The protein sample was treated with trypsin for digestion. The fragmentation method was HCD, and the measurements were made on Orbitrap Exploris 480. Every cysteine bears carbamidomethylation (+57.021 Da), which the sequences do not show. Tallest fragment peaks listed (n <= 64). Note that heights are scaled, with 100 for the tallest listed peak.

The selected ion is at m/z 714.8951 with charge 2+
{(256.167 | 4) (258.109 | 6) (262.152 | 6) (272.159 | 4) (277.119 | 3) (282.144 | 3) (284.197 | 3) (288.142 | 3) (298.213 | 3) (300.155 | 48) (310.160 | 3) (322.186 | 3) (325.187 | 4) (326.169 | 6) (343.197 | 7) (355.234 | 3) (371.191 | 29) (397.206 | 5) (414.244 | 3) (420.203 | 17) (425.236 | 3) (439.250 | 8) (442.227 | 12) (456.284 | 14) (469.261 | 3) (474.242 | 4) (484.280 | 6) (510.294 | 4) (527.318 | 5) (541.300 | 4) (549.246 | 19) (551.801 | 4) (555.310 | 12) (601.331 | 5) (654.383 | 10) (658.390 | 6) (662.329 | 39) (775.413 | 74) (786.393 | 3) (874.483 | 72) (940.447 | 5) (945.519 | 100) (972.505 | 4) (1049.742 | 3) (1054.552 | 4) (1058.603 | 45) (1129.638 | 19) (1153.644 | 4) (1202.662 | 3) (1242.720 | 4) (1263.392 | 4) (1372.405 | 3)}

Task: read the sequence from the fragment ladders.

Taking the precursor at m/z 714.8951 with its charge of 2+, we get a neutral mass of 1427.776 Da.

y series, C-terminal end first, starting from the mass of water plus a proton (19.018):
y 420.203: +401.185 = an unresolved gap
y 549.246: +129.043 = E
y 662.329: +113.083 = L/I
y 775.413: +113.084 = L/I
y 874.483: +99.070 = V
y 945.519: +71.036 = A
y 1058.603: +113.084 = L/I
y 1129.638: +71.035 = A
y 1242.720: +113.082 = L/I
The whole peptide (MH+) lies 186.06 above the last y ion, matching perhaps W, or A + D, or E + G (order unknown)

b ions: N-terminus first, starting mass one proton (1.007):
b 300.155: +299.148 = perhaps L/I + W (order unknown)
b 371.191: +71.036 = A
b 484.280: +113.089 = L/I
b 555.310: +71.030 = A
b 654.383: +99.073 = V

That gives [gap 186.06]LALAVLLE[gap 401.185]; these steps do not settle the rest. Each L may be isoleucine.

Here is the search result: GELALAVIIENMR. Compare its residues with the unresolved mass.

GE accounts for the 186.06 gap (calc. 186.064).
NMR accounts for the 401.185 gap (calc. 401.185).
Its calculated mass is 1427.781 Da, and the precursor gives 1427.776.

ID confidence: 0.99
Ions assigned: 945.519 [y(8)], 775.413 [y(6)], 874.483 [y(7)], 300.155 [b(3)], 1058.603 [y(9)], 662.329 [y(5)], 371.191 [b(4)], 1129.638 [y(10)], 549.246 [y(4)], 420.203 [y(3)], 456.284 [a(5)], 555.310 [b(6)], 654.383 [b(7)], 343.197 [a(4)], 484.280 [b(5)], 527.318 [a(6)], 256.167 [ALA internal], 272.159 [a(3)], 1242.720 [y(11)], 355.234 [ALAV internal], 298.213 [LAL internal], 282.144 [b(3)-H2O], 284.197 [LAV internal]